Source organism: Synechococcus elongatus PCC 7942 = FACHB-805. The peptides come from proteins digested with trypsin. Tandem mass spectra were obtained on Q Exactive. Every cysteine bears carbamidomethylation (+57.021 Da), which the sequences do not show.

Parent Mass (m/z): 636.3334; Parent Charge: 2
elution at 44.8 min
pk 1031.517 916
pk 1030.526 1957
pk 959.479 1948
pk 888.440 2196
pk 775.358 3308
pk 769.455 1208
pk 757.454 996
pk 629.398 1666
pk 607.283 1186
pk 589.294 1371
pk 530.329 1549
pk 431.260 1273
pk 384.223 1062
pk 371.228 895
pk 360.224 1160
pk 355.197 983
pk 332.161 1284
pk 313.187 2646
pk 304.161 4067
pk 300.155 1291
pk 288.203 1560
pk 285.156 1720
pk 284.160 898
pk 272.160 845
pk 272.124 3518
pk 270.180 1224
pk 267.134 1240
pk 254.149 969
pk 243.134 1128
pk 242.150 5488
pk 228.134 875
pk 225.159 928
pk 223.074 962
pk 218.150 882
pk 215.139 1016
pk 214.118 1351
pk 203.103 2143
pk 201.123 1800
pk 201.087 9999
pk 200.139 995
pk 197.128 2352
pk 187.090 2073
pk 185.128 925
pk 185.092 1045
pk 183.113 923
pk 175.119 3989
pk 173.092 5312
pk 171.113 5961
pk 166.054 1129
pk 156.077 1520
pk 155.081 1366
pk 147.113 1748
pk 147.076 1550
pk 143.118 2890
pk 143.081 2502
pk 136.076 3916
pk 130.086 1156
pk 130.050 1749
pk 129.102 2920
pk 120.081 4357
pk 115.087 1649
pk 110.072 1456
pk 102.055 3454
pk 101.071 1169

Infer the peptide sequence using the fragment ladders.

The precursor at m/z 636.3334, charge 2+, has a neutral mass of 1270.652 Da.

y ladder from the C-terminus, baseline water + proton = 19.018:
y1 175.119: +156.101 = R
y2 304.161: +129.042 = E
y? 589.294: +285.133 = a gap that fits E + R, or V + W (order open)
y? 775.358: +186.064 = a gap that fits W, or A + D, or E + G (order open)
y? 888.440: +113.082 = L/I
y? 959.479: +71.039 = A
Remaining mass between the last y ion and MH+: 312.18 = a stretch of undetermined residues

b series, reading in from the N-terminus, initial value a proton (1.007):
b2 143.081: +142.074 = perhaps A + A
b3 242.150: +99.069 = V
b4 313.187: +71.037 = A
b5 384.223: +71.036 = A

Combined: <gap 142.074>VAAL<gap 186.064><gap 285.133>ER. These steps give only the mass of each gap. I and L are not distinguished.

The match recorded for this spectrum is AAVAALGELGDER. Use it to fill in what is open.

AA accounts for the 142.074 gap (calc. 142.074).
GE accounts for the 186.064 gap (calc. 186.064).
LGD accounts for the 285.133 gap (calc. 285.132).
Whole peptide: calculated 1270.652 Da, measured 1270.652.

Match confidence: firm
Matched peaks:
- 175.12: y1
- 304.16: y2
- 589.29: y5
- 775.36: y7
- 888.44: y8
- 959.48: y9
- 143.08: b2
- 242.15: b3
- 313.19: b4
- 384.22: b5
- 115.09: a2
- 300.16: int. LGE
- 102.06: immonium E